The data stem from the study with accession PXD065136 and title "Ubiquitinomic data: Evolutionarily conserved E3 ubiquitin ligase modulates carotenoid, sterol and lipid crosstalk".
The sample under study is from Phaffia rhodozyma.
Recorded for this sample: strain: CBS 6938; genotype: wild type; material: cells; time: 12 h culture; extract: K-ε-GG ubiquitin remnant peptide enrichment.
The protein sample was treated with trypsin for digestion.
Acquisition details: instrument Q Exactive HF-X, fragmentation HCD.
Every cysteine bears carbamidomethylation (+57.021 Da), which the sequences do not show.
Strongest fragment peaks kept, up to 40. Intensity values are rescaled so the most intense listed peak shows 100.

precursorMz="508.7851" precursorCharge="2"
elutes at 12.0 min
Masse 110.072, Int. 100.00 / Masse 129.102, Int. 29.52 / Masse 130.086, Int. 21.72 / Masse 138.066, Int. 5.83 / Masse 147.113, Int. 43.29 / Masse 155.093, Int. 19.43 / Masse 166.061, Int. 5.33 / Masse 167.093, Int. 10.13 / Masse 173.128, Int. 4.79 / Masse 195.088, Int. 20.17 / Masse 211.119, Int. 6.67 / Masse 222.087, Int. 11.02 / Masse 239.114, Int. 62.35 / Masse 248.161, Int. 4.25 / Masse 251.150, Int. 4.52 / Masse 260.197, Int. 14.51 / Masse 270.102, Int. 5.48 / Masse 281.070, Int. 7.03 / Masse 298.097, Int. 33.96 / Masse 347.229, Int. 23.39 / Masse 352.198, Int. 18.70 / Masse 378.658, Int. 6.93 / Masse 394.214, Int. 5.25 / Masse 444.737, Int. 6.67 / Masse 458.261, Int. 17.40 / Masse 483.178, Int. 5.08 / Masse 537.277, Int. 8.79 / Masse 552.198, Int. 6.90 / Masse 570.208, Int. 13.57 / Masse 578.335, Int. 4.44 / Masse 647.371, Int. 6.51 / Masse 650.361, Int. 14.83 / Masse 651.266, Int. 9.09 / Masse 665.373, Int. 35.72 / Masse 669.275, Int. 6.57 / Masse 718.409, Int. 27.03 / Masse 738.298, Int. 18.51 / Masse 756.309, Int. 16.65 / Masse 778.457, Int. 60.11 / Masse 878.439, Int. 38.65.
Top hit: THLSQFRK, 0.99
Mods: none
Formula: C45H73N15O12
Explained intensity: 53%
Cleavages seen: 5 of 7
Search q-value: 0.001
From protein: 40s ribosomal protein s13 (A0A0F7SIP2)
Residues: 100-107
Taxon: Phaffia rhodozyma
Residues whose order the peaks leave open: Q5-R7
What each peak is: 147.11 [y(1)+], 578.34 [y(4)+], 665.37 [y(5)+], 778.46 [y(6)+], 458.26 [y(7)++], 239.11 [b(2)+], 352.20 [b(3)+], 129.10 [y(1)-H2O+], 130.09 [y(1)-NH3+], 211.12 [a(2)+], 251.15 [internal HL], 110.07 [H immonium]
Probable co-eluting peptide: HCANSVSLK, charge 2, m/z 508.25; its peaks: 260.20 [y(2)+], 298.10 [b(2)+], 347.23 [y(3)+], 483.18 [b(4)+], 570.21 [b(5)+], 647.37 [y(6)+], 669.28 [b(6)+], 718.41 [y(7)+], 756.31 [b(7)+], 878.44 [y(8)+]